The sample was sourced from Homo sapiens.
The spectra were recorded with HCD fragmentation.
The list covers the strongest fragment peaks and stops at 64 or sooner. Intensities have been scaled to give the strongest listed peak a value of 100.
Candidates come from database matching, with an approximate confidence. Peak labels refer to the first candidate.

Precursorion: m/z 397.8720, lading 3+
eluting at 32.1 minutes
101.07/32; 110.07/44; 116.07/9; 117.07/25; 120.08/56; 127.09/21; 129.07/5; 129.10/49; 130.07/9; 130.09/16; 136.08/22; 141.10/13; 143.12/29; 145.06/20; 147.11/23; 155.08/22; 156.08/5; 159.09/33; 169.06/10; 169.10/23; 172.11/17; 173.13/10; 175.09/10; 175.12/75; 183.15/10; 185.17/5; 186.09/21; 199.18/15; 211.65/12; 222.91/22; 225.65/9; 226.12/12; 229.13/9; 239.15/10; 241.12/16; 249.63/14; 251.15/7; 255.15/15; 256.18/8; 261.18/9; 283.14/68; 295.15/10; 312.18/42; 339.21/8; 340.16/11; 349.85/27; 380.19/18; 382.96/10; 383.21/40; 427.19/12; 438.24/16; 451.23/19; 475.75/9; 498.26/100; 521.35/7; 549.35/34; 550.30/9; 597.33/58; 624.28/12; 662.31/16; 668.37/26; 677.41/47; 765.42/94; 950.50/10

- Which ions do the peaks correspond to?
  175.12 (y1) | 312.18 (y2) | 498.26 (y3) | 249.63 (y3++) | 597.33 (y4) | 668.37 (y5) | 765.42 (y6) | 383.21 (y6++) | 950.50 (y8) | 475.75 (y8++) | 349.85 (y9+++) | 145.06 (b2) | 427.19 (b5) | 295.15 (y2-NH3) | 241.12 (y3-NH3++) | 117.07 (a2) | 127.09 (internal GP-CO) | 141.10 (internal PA-CO) | 155.08 (internal GP) | 169.10 (internal PA) | 186.09 (internal GQ) | 226.12 (internal QP) | 283.14 (internal PGQ) | 340.16 (internal GPGQ) | 380.19 (internal PGQP) | 451.23 (internal PGQPA) | 550.30 (internal PGQPAV) | 101.07 (Imm-Q) | 110.07 (Imm-H) | 159.09 (Imm-W)

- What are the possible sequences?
    SGPGQPAVWHR (confidence 0.99)